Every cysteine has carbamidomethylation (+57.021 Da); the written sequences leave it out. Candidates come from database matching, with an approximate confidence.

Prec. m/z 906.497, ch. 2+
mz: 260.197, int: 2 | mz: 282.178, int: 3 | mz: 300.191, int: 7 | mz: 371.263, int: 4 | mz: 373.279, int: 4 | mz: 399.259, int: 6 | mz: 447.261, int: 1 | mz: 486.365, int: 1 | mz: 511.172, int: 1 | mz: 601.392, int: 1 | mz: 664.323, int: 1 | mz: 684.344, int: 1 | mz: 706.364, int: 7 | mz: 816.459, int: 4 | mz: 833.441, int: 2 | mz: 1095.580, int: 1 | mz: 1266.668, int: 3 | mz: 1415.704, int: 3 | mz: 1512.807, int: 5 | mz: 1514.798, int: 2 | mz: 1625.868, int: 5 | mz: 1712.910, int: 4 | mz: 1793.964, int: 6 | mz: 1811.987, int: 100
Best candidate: VSLVFGNVHEEDILLK 99%
Mods: none | Formula: C83H134N20O25 | Monoisotopic mass: 1810.9829 Da | Explained intensity: 87% | Bonds covered: 11 of 15 | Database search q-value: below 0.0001 | Source protein: NADH-cytochrome b5 reductase 1 (CBR1, P38626) | Measured neutral mass: 1810.979 Da | Order not shown by the fragments: G6-V8, H9-E11
Fragment matches: 260.20 y2, 282.18 b3-H2O, 300.19 b3, 371.26 a4, 373.28 y3, 399.26 b4, 447.26 int. SLVF, 486.37 y4, 601.39 y5, 816.46 b8, 833.44 b15++, 1266.67 y11, 1512.81 y13, 1625.87 y14, 1712.91 y15, 1811.99 parent

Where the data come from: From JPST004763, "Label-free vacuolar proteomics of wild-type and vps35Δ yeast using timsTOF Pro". Biological source: Saccharomyces cerevisiae. Recorded for this sample: strain: BY4741; material: isolated vacuoles; genotype: vps35 deletion; time: stationary phase. Proteins were proteolysed with trypsin. Data were collected on timsTOF Pro.